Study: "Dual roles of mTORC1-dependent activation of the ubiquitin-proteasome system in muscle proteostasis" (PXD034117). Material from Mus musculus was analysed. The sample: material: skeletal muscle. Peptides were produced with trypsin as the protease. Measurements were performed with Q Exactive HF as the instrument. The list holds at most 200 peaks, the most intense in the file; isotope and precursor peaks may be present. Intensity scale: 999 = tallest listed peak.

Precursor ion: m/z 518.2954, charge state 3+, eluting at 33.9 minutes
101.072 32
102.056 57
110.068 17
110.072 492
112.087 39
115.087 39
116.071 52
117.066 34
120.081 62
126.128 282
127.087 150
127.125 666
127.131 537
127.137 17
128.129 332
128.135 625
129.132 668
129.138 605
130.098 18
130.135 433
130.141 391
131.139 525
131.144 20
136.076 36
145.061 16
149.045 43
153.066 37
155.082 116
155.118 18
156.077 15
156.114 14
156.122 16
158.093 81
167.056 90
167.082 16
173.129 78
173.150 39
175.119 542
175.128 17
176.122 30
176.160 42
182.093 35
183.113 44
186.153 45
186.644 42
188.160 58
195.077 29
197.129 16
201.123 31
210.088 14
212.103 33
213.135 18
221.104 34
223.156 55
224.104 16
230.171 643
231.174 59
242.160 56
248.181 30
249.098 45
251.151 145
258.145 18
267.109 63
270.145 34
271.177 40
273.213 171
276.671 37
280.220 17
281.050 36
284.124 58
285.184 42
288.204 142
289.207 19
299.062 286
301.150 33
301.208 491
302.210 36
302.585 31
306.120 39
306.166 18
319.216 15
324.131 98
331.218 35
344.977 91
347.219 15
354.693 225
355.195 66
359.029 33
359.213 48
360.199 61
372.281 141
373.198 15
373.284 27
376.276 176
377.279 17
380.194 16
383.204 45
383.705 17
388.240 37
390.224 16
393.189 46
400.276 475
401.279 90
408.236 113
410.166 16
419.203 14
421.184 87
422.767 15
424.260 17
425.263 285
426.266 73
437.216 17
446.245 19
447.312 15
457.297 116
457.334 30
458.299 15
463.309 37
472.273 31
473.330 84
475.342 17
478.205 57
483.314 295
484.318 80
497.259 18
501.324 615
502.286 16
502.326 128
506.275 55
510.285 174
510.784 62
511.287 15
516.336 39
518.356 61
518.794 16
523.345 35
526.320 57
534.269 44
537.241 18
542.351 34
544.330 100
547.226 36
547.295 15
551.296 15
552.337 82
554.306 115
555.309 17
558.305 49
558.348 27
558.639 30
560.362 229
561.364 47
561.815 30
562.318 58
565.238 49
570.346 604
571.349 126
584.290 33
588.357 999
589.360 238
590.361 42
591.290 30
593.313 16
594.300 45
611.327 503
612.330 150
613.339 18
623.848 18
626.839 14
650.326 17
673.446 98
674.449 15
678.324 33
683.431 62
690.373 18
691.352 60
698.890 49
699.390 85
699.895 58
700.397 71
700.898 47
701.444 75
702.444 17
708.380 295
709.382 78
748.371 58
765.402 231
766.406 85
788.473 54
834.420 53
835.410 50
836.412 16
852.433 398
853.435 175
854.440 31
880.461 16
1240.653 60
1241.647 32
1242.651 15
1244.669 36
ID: (tmt)-AVTSISGPGEHLR
Confidence in the match: 99%
Lower-ranked matches: none close
Elemental formula: C64[13C]4H114N19[15N]O21; Precursor mass error: +4.6 ppm; Protein: Thrombospondin-3 (Thbs3, Q05895); Organism: Mus musculus; Observed mass: 1551.864 Da
Matched peaks: 588.357 = b(4); 129.132 = reporter; 127.125 = reporter; 230.171 = tag ion; 128.135 = reporter; 501.324 = b(3); 129.138 = reporter; 570.346 = b(4)-H2O; 175.119 = y(1); 127.131 = reporter; 131.139 = reporter; 611.327 = y(5); 110.072 = immonium H; 301.208 = b(1); 400.276 = b(2); 130.135 = reporter; 852.433 = y(8); 130.141 = reporter; 128.129 = reporter; 483.314 = b(3)-H2O; 708.380 = y(6); 425.263 = y(3); 126.128 = reporter; 589.360 = b(4) isotope; 765.402 = y(7); 560.362 = a(4); 354.693 = y(6)++; 853.435 = y(8) isotope; 273.213 = a(1); 612.330 = y(5) isotope; 127.087 = GP-CO internal; 251.151 = HL internal; 288.204 = y(2); 372.281 = a(2); 502.326 = b(3) isotope; 571.349 = b(4)-H2O isotope; 155.082 = GP internal; 554.306 = y(4); 408.236 = y(3)-NH3; 324.131 = GEH internal; 673.446 = a(5); 401.279 = b(2) isotope; 421.184 = PGEH internal; 766.406 = y(7) isotope; 473.330 = a(3); 158.093 = y(1)-NH3; 484.318 = b(3)-H2O isotope; 173.129 = VT-CO internal; 709.382 = y(6) isotope; 701.444 = b(5); 426.266 = y(3) isotope; 355.195 = y(6)++ isotope; 267.109 = EH internal; 683.431 = b(5)-H2O; 691.352 = y(6)-NH3; 231.174 = tag ion isotope; 284.124 = PGE internal; 748.371 = y(7)-NH3; 102.056 = immonium E; 223.156 = HL-CO internal; 788.473 = b(6); 834.420 = y(8)-H2O; 835.410 = y(8)-NH3; 561.364 = a(4) isotope; 249.098 = EH-H2O internal; 383.204 = y(7)++; 594.300 = y(5)-NH3; 534.269 = PGEHL internal; 183.113 = VT-H2O internal; 590.361 = b(4) 2nd isotope; 271.177 = y(2)-NH3; 112.087 = immonium R-NH3; 306.120 = GEH-H2O internal; 302.210 = b(1) isotope; 117.066 = SG-CO internal; 212.103 = GPG internal; 201.123 = VT internal; 854.440 = y(8) 2nd isotope; 176.122 = y(1) isotope; 373.284 = a(2) isotope; 131.144 = reporter; 289.207 = y(2) isotope; 690.373 = y(6)-H2O; 306.166 = y(5)++; 613.339 = y(5) 2nd isotope; 213.135 = y(3)++; 258.145 = ISG internal; 437.216 = GEHL internal; 702.444 = b(5) isotope; 383.705 = y(7)++ isotope; 127.137 = reporter; 555.309 = y(4) isotope; 380.194 = EHL internal; 593.313 = y(5)-H2O; 145.061 = SG internal; 836.412 = y(8)-NH3 isotope; 674.449 = a(5) isotope; 626.839 = y(12)++